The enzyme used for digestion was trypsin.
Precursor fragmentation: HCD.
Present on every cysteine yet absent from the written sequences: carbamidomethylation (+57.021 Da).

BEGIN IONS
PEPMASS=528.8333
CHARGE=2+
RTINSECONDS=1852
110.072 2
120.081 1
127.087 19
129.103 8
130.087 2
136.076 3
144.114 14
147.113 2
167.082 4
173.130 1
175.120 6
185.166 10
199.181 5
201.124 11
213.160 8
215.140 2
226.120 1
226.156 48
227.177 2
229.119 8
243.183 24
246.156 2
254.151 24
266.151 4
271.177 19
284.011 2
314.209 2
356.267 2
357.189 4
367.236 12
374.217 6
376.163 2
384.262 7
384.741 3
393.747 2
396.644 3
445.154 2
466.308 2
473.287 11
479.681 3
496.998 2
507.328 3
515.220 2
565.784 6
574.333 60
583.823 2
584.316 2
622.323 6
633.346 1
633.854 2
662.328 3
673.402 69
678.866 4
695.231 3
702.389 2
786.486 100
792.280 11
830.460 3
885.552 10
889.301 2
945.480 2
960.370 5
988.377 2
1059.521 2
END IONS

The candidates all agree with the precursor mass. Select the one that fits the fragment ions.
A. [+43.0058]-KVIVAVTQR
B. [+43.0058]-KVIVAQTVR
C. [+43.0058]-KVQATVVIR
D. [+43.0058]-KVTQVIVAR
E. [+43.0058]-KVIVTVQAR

E. How many b and y ions does each candidate match? 8 for A, 8 for B, 5 for C, 6 for D and 11 for E.

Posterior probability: 95%
Assignments:
- 144.114: a1
- 173.130: int(VT-CO)
- 175.120: y1
- 185.166: int(VI-CO)
- 201.124: int(VT)
- 213.160: int(VI)
- 243.183: a2
- 246.156: y2
- 254.151: b2-NH3
- 271.177: b2
- 314.209: int(IVT)
- 356.267: a3
- 357.189: y3-NH3
- 367.236: b3-NH3
- 374.217: y3
- 384.262: b3
- 384.741: y7-H2O++
- 393.747: y7++
- 466.308: b4-NH3
- 473.287: y4
- 574.333: y5
- 673.402: y6
- 786.486: y7
- 885.552: y8